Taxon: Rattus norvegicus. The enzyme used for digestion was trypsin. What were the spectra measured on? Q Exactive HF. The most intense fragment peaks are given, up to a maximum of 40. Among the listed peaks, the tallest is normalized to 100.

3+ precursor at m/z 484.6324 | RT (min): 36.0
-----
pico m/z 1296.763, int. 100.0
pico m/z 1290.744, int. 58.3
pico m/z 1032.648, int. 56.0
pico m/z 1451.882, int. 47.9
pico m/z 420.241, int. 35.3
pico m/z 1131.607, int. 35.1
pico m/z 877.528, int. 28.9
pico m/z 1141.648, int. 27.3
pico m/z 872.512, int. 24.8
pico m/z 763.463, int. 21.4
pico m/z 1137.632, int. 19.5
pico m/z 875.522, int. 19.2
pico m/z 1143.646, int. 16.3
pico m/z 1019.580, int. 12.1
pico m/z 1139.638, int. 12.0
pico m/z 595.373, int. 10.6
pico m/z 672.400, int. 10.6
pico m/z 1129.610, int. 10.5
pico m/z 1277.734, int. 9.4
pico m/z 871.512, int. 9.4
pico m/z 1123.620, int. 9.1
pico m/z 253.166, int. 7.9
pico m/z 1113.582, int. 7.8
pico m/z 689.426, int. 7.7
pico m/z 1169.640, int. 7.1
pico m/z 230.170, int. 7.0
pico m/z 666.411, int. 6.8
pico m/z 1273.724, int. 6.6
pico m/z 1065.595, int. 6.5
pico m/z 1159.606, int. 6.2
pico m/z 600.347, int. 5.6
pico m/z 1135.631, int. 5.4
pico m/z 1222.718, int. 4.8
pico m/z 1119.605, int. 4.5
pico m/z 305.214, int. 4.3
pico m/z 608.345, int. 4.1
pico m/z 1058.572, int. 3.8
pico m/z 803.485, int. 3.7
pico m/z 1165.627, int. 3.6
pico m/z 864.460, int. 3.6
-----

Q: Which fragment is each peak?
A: 305.214 cleaved tag, 420.241 b1+, 595.373 y3+, 666.411 y4+, 672.400 b3-NH3+, 689.426 b3+, 763.463 y5+, 1032.648 y7+, 1451.882 p+

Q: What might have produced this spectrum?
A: [+304.2071]-DLRPAGSK[+304.2071], probability 99%

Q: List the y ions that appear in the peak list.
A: y3, y4, y5 and y7.

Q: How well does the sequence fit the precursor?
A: Calculation gives m/z 484.6324, hence an error of 0.0 ppm.